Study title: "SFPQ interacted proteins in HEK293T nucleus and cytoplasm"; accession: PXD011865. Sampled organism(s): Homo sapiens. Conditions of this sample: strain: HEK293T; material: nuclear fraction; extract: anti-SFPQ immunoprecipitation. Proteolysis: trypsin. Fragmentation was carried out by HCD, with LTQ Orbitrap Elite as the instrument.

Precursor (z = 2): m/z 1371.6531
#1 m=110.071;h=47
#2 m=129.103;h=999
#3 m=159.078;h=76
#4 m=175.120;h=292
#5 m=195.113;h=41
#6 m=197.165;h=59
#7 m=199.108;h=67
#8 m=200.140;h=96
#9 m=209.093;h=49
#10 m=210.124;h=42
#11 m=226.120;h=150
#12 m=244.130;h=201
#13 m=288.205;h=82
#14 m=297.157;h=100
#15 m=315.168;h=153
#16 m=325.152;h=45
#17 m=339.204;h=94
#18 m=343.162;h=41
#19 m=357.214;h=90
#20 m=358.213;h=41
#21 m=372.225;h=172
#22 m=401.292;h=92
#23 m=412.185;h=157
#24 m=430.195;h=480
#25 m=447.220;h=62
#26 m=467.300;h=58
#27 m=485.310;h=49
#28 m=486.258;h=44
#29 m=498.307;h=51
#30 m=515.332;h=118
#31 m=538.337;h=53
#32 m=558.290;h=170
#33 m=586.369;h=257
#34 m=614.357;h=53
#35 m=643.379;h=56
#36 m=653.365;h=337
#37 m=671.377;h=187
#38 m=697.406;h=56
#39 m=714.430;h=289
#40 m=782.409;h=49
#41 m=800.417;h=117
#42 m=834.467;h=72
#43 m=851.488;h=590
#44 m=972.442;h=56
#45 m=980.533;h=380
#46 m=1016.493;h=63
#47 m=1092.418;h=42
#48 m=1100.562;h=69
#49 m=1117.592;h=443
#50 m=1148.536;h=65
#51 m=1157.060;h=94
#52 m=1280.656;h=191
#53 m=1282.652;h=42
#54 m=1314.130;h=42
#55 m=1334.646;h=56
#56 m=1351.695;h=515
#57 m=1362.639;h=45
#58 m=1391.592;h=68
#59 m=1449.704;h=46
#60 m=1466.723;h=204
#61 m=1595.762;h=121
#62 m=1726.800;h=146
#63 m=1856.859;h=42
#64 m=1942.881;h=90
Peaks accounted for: 110.071 -> imm(H), 159.078 -> a2+, 175.120 -> y1+, 200.140 -> internal AK, 244.130 -> internal KD, 288.205 -> y2+, 297.157 -> b3-H2O+, 315.168 -> b3+, 357.214 -> internal DKL, 372.225 -> internal KDK, 401.292 -> y3+, 412.185 -> b4-H2O+, 430.195 -> b4+, 485.310 -> internal KDKL, 486.258 -> internal DKLE, 498.307 -> y4-NH3+, 515.332 -> y4+, 558.290 -> b5+, 586.369 -> y5+, 643.379 -> a6+, 653.365 -> b6-H2O+, 671.377 -> b6+, 697.406 -> y6-NH3+, 714.430 -> y6+, 782.409 -> b7-H2O+, 800.417 -> b7+, 834.467 -> y7-NH3+, 851.488 -> y7+, 980.533 -> y8+, 1016.493 -> b9+, 1100.562 -> y9-NH3+, 1117.592 -> y9+, 1148.536 -> y19-NH3++, 1157.060 -> y19++, 1280.656 -> y10+, 1314.130 -> y22++, 1351.695 -> y11+, 1362.639 -> prec-H2O++, 1449.704 -> y12-NH3+, 1466.723 -> y12+, 1595.762 -> y13+, 1726.800 -> y14+, 1942.881 -> y16+
Shortlist:
* DAKDKLESEMEDAYHEHQANLLR	99%
Modifications: none
Molecular formula: C115H180N34O42S
Calculated monoisotopic mass: 2741.2715 Da
Precursor mass error: +7.3 ppm
Intensity explained: 76%
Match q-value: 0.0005
Organism: Homo sapiens
Neutral mass: 2741.292 Da
Residues whose order the peaks leave open: A2-K3, S8-E9